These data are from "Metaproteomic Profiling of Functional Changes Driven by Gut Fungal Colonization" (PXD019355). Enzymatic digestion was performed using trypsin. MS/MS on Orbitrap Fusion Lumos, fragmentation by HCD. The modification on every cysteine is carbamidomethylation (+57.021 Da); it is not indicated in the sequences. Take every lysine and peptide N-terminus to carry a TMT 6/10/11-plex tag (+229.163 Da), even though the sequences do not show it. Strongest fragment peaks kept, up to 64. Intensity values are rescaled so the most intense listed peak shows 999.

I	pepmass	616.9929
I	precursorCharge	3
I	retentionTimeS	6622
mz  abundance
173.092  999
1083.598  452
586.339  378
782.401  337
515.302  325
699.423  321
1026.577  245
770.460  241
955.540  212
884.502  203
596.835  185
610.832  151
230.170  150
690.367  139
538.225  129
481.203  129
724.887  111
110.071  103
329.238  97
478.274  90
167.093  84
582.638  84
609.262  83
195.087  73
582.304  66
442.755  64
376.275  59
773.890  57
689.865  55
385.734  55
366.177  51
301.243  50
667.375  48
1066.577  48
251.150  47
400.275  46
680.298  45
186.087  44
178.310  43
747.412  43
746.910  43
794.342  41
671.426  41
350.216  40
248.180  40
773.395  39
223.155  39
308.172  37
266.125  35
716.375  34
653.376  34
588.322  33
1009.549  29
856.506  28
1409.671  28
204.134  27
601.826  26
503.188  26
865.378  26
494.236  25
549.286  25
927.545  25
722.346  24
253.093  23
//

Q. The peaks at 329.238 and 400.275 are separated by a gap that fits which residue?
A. The gap equals 71.037 and corresponds to alanine (A), which has a residue mass of 71.037.

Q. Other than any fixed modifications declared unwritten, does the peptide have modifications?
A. No.

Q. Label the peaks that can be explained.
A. 173.092 [y2 +PG]; 329.238 [b1 +V]; 400.275 [b2 +A]; 515.302 [b3 +D]; 586.339 [b4 +A]; 699.423 [b5 +L]; 770.460 [b6 +A]; 884.502 [b7 +N]; 955.540 [b8 +A]; 1026.577 [b9 +A]; 1083.598 [b10 +G]; 610.832 [b11²⁺ +H]; 667.375 [b12²⁺ +L]; 724.887 [b13²⁺ +D]; 782.401 [b14²⁺ +D]; 1009.549 [b9-NH3]; 1066.577 [b10-NH3]; 601.826 [b11-H2O²⁺]; 716.375 [b13-NH3²⁺]; 773.395 [b14-H2O²⁺]; 773.890 [b14-NH3²⁺]; 301.243 [a1]; 671.426 [a5]; 856.506 [a7]; 927.545 [a8]; 167.093 [int(GH-CO)]; 186.087 [int(AN)]; 195.087 [int(GH)]; 223.155 [int(HL-CO)]; 251.150 [int(HL)]; 266.125 [int(AGH)]; 308.172 [int(GHL)]; 366.177 [int(HLD)]; 481.203 [int(HLDD)]; 110.071 [immonium H]; 230.170 [tag ion]

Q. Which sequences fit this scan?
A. VADALANAAGHLDDLPG (prob. 99%)